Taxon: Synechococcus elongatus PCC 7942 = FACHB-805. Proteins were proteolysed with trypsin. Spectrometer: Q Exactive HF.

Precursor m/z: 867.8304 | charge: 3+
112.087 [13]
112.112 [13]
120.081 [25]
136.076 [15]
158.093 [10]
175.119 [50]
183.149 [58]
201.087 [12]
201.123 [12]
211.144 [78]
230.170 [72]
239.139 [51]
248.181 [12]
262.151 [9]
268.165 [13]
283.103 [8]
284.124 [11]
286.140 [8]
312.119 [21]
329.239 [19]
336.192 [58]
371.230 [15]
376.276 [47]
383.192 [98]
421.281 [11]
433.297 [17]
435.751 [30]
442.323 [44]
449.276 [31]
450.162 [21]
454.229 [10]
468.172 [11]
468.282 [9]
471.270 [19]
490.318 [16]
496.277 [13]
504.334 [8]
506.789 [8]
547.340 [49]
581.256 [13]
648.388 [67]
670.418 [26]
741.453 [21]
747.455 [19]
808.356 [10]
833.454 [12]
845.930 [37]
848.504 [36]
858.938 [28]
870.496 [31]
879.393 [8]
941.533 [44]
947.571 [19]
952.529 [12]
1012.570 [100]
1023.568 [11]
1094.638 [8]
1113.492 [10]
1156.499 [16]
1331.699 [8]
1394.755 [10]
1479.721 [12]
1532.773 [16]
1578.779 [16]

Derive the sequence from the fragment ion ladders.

Converting the precursor at m/z 867.8304 (3+) to neutral mass gives 2600.469 Da.

The y series is read from the C-terminus and starts from water plus a proton (19.018):
y1 376.276: +357.258 = K(+229.16)
y2 490.318: +114.042 = N
y3 547.340: +57.022 = G
y4 648.388: +101.048 = T
y5 747.455: +99.067 = V
y6 848.504: +101.049 = T
y7 947.571: +99.067 = V
y8 1094.638: +147.067 = F
Last y ion to MH+: 1506.84 = an unresolved gap

b series (read from the N-terminus; start 1.007, a proton):
b1 329.239: +328.232 = V with the terminal +229.16
b2 442.323: +113.084 = L/I
b4 670.418: +228.095 = possibly D + L/I, or E + V, or M + P, or N + N
b5 741.453: +71.035 = A
b6 870.496: +129.043 = E
b7 941.533: +71.037 = A
b8 1012.570: +71.037 = A
b ion 1394.755: +382.185 = an unresolved gap

Between the cleavages of b 1394.755 and y 1094.638, by the precursor mass: 113.09 = L/I

What the steps support is (tmt)-VL<gap 228.095>AEAA<gap 382.185>LFVTVTGNK(tmt); they leave the rest open. L = Leu or Ile.

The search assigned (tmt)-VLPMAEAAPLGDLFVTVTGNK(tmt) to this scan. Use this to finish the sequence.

228.095: PM, 228.093 by calculation
382.185: PLGD, 382.185 by calculation
Calculated mass 2600.465 Da; observed 2600.469 Da.

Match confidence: very strong, 99%
Ion assignments:
* 120.081 = imm(F)
* 230.170 = whole tag
* 268.165 = internal-PLG
* 286.140 = internal-LGD
* 329.239 = b1
* 376.276 = y1
* 383.192 = internal-PLGD
* 442.323 = b2
* 490.318 = y2
* 496.277 = internal-PLGDL
* 547.340 = y3
* 648.388 = y4
* 670.418 = b4
* 741.453 = b5
* 747.455 = y5
* 848.504 = y6
* 870.496 = b6
* 941.533 = b7
* 947.571 = y7
* 1012.570 = b8
* 1094.638 = y8
* 1394.755 = b12